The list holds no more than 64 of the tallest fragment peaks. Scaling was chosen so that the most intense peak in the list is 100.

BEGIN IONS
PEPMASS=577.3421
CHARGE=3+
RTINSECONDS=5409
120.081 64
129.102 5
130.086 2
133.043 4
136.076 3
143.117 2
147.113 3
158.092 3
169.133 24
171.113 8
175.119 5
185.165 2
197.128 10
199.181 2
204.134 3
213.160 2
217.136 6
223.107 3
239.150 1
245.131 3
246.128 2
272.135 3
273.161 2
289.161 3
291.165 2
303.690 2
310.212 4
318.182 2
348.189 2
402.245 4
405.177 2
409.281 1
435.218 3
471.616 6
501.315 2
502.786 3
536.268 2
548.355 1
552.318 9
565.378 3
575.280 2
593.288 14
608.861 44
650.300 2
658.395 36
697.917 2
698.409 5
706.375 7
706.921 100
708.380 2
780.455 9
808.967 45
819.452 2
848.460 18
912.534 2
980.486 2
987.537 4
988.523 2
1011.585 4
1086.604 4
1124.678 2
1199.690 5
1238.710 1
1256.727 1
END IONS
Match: IGFPVLVRPSYVLGGR (0.99)
Mods: none | Molecular formula: C82H132N22O19 | Calculated mass: 1729.0039 Da | Explained intensity: 82% | Order not fixed by the main ion series: P9-Y11
What each peak is: y13++ at 706.921, immonium F at 120.081, y15++ at 808.967, y11++ at 608.861, y12++ at 658.395, int. PV-CO at 169.133, y8 at 848.460, int. PV at 197.128, y10++ at 552.318, y14++ at 780.455, b2 at 171.113, y13+++ at 471.616, y1 at 175.119, y13-NH3++ at 698.409, y11-NH3 at 1199.690, int. PVL at 310.212, y9-NH3 at 987.537, y10-NH3 at 1086.604, y4 at 402.245, immonium Y at 136.076, y1-NH3 at 158.092, y3-NH3 at 272.135, y3 at 289.161, y9++ at 502.786, int. PVLVR at 565.378, a2 at 143.117, b3 at 318.182, int. VL-CO at 185.165, y13-H2O++ at 697.917, int. VL at 213.160, y5 at 501.315, int. PVLV at 409.281
Further peaks fit a co-eluting peptide: IMAGEFVC(cam)LIGTSGSGK (3+), giving y1 at 147.113, y2 at 204.134, b2 at 245.131, y3 at 291.165, y4 at 348.189, y5 at 435.218, y6 at 536.268, y7 at 593.288, y8 at 706.375, y9 at 819.452

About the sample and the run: Species: Streptococcus mutans serotype C. Experimental condition: material: cytoplasmic membrane; medium: Terleckyj defined medium; genotype: wild type. The protease used was trypsin. The mass spectrometer was Q Exactive HF.